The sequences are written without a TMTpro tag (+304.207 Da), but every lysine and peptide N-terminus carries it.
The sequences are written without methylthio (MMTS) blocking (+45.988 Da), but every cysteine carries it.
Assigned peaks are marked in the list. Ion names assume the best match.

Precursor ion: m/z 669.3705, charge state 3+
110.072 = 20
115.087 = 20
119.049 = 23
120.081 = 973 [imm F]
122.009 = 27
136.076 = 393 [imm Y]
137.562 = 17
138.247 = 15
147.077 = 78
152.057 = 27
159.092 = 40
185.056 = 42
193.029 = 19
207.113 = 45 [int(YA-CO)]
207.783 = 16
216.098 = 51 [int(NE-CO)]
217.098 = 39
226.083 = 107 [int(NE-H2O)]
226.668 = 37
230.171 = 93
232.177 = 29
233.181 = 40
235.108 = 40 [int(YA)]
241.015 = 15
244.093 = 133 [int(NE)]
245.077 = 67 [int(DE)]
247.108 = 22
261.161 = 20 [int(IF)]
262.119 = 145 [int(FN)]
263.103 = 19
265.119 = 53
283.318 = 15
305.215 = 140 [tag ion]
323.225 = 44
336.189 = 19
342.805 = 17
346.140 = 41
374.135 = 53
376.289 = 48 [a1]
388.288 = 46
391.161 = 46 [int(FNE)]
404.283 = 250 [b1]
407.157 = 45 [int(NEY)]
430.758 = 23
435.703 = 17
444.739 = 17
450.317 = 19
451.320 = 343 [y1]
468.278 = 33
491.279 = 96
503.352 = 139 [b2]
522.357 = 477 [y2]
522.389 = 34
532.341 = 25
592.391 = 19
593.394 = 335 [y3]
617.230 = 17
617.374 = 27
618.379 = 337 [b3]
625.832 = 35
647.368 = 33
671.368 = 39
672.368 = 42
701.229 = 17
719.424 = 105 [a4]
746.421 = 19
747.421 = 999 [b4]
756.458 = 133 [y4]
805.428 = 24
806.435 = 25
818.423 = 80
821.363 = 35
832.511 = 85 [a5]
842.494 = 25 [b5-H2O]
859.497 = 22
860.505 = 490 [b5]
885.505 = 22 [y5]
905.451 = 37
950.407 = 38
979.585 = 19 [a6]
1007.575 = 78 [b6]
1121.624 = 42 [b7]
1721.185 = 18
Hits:
1. VVDEIFNEYAAK, probability 99%
PTMs: only the fixed ones
Calculated monoisotopic mass: 2005.1017 Da
Explained intensity: 78%
Bonds covered: 11 of 11
Protein: RNA-splicing ligase RtcB homolog (RTCB, Q9Y3I0)
Protein's organism: Homo sapiens
Order not shown by the fragments: none

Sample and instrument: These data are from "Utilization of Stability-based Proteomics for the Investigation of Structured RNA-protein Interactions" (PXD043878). Sample source (organism): Homo sapiens. Recorded for this sample: strain: LNCaP; material: nuclear lysate. Digestion: trypsin. The spectra come from Orbitrap Exploris 480, and fragmentation was by HCD.